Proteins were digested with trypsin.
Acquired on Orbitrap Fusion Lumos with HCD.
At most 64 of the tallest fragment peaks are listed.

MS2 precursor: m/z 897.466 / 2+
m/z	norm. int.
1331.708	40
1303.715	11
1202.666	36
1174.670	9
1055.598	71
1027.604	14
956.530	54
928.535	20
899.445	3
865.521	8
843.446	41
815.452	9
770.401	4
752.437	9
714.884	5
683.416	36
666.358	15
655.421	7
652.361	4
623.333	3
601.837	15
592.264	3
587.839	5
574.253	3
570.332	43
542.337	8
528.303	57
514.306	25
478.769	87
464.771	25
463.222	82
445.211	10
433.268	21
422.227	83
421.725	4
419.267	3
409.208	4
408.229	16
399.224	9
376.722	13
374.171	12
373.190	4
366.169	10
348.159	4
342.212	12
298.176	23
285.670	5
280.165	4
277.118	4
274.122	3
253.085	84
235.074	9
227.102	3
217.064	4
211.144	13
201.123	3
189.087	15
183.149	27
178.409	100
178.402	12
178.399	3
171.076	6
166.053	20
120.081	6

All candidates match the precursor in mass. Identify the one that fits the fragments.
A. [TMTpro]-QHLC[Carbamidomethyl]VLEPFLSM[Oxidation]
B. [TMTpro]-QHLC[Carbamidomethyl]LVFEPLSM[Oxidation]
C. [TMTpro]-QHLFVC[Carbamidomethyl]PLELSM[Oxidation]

B

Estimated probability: 0.99
Fragment assignments:
| m/z | ion |
|---|---|
| 253.085 | y2 |
| 463.222 | y4 |
| 1055.598 | b6 |
| 528.303 | b6++ |
| 956.530 | b5 |
| 570.332 | b2 |
| 843.446 | b4 |
| 1331.708 | b8 |
| 683.416 | b3 |
| 1202.666 | b7 |
| 183.149 | internal PL-CO |
| 298.176 | internal PLS |
| 433.268 | b1 |
| 928.535 | a5 |
| 166.053 | y1 |
| 601.837 | b7++ |
| 189.087 | y2-CH4SO |
| 666.358 | b8++ |
| 1027.604 | a6 |
| 211.144 | internal PL |
| 374.171 | internal FEP |
| 1303.715 | a8 |
| 445.211 | y4-H2O |
| 366.169 | y3 |
| 815.452 | a4 |
| 235.074 | y2-H2O |
| 399.224 | y4-CH4SO |
| 1174.670 | a7 |
| 542.337 | a2 |
| 655.421 | a3 |
| 120.081 | imm F |
| 714.884 | b9++ |
| 280.165 | internal PLS-H2O |
| 348.159 | y3-H2O |
| 373.190 | internal C[Carbamidomethyl]LV |
| 277.118 | internal FE |
| 592.264 | y5 |
| 201.123 | internal LS |
| 227.102 | internal EP |
| 274.122 | internal LC[Carbamidomethyl] |
| 574.253 | y5-H2O |